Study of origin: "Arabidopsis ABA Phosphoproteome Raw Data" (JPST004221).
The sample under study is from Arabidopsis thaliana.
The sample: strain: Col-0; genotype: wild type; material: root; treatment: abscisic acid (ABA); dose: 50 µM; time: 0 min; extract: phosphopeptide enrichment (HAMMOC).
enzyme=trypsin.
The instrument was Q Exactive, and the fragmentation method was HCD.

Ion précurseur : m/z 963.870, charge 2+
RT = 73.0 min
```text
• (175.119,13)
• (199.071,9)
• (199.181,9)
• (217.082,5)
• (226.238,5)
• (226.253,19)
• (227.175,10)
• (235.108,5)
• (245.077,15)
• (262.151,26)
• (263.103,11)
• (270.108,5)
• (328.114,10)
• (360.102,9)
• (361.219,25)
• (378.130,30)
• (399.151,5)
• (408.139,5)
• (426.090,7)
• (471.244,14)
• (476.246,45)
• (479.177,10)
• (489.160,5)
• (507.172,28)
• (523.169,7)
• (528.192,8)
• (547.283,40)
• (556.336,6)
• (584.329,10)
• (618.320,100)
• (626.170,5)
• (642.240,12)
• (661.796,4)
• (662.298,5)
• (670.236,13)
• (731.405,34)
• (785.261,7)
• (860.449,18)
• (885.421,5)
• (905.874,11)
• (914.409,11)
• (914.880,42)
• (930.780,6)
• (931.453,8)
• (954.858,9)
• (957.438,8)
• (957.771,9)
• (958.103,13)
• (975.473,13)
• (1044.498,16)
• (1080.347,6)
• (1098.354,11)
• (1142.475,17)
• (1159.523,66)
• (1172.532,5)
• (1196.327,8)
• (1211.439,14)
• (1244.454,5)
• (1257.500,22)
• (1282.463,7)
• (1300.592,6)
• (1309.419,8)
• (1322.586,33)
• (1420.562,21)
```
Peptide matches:
- FDDEYDS[Phospho]DEIAADVSR	99%
Theoretical neutral mass: 1925.7204 Da
Intensity explained: 77%
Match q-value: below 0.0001
Stretches of unproven order: F1-D2
Peak annotations:
```text
• (175.119,13) <y1>
• (199.071,9) <none>
• (199.181,9) <none>
• (217.082,5) <int. DE-CO>
• (226.238,5) <none>
• (226.253,19) <none>
• (227.175,10) <none>
• (235.108,5) <a2>
• (245.077,15) <int. DE>
• (262.151,26) <y2>
• (263.103,11) <b2>
• (270.108,5) <none>
• (328.114,10) <none>
• (360.102,9) <int. DDE>
• (361.219,25) <y3>
• (378.130,30) <b3>
• (399.151,5) <none>
• (408.139,5) <int. DEY>
• (426.090,7) <none>
• (471.244,14) <none>
• (476.246,45) <y4>
• (479.177,10) <a4>
• (489.160,5) <b4-H2O>
• (507.172,28) <b4>
• (523.169,7) <int. DDEY>
• (528.192,8) <none>
• (547.283,40) <y5>
• (556.336,6) <none>
• (584.329,10) <none>
• (618.320,100) <y6>
• (626.170,5) <none>
• (642.240,12) <a5>
• (661.796,4) <y12-H3PO4++>
• (662.298,5) <y12-H3PO4++ 13C>
• (670.236,13) <b5>
• (731.405,34) <y7>
• (785.261,7) <b6>
• (860.449,18) <y8>
• (885.421,5) <none>
• (905.874,11) <none>
• (914.409,11) <none>
• (914.880,42) <parent-H3PO4++>
• (930.780,6) <none>
• (931.453,8) <none>
• (954.858,9) <parent-H2O++>
• (957.438,8) <none>
• (957.771,9) <none>
• (958.103,13) <none>
• (975.473,13) <y9>
• (1044.498,16) <y10-H3PO4>
• (1080.347,6) <none>
• (1098.354,11) <b9-H3PO4>
• (1142.475,17) <y10>
• (1159.523,66) <y11-H3PO4>
• (1172.532,5) <none>
• (1196.327,8) <b9>
• (1211.439,14) <b10-H3PO4>
• (1244.454,5) <none>
• (1257.500,22) <y11>
• (1282.463,7) <none>
• (1300.592,6) <none>
• (1309.419,8) <b10>
• (1322.586,33) <y12-H3PO4>
• (1420.562,21) <y12>
```